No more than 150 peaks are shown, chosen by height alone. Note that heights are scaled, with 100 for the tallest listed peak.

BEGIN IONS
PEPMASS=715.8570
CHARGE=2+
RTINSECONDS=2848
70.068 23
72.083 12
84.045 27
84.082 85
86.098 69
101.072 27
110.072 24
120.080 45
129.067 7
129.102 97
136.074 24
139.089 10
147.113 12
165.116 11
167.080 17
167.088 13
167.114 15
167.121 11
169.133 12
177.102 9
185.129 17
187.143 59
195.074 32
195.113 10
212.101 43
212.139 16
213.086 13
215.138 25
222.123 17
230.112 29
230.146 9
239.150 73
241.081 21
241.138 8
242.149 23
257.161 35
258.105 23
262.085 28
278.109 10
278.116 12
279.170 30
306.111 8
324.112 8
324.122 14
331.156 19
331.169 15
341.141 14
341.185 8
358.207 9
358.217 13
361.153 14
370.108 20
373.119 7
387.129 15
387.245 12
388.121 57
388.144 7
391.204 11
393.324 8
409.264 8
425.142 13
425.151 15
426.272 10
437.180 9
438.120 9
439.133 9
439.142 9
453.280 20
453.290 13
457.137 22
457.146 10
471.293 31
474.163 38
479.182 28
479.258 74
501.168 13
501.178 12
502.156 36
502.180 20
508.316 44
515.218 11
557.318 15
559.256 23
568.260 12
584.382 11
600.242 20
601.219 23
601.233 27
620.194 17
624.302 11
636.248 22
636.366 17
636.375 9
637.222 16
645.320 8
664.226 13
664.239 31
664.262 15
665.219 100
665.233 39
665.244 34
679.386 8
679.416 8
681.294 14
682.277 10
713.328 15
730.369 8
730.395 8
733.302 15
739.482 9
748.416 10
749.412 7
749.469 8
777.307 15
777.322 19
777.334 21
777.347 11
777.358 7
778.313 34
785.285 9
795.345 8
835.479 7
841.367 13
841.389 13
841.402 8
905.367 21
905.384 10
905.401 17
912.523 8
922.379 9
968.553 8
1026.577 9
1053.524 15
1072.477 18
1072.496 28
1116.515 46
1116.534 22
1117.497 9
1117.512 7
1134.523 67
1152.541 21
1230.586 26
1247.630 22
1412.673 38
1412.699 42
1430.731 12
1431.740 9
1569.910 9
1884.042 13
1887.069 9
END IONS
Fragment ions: y2 +LF 279.170, y4 +KT 508.316, y5 +Q 636.366, y6 +I 749.469, y7 +Y 912.523, y8 +N 1026.577, b2 +QE 258.105, b6 795.345, b9 +QKT 1152.541, b2-17 241.081, b3-18 387.129, b3-17 388.121, b4-18 501.178, b4-17 502.156, b5-18 664.239, b5-17 665.219, b6-18 777.322, b6-17 778.313, b7-18 905.367, b9-18 1134.523, b9-17^2 568.260, b10-18 1247.630, b10-18^2 624.302, a1 101.072, a2 230.112, QKT internal 358.207, M(+15.99)NY internal 425.151, IQKT internal 471.293, imm E-18 84.045, imm K-17 84.082, imm L/I 86.098, imm F 120.080, imm Y 136.074
Matches:
1. QEM(+15.99)NYIQKTLF (confidence 0.90)
Modifications: oxidation on M3 | Elemental formula: C64H99N15O20S | Calculated monoisotopic mass: 1429.6912 Da | Precursor mass error: +5.8 ppm | Explained intensity: 32% | Bond coverage: 7 of 10 | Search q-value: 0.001

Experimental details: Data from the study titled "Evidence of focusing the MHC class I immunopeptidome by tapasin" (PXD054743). The material is from Homo sapiens. Experimental condition: strain: LCL 721.220; material: B-lymphoblast cell line; genotype: HLA-B*44:02 with tapasin; extract: MHC class I immunoaffinity purified peptides, acid eluted; fraction: 6. Sample preparation did not include digestion with a protease. The spectra were recorded on TripleTOF 5600.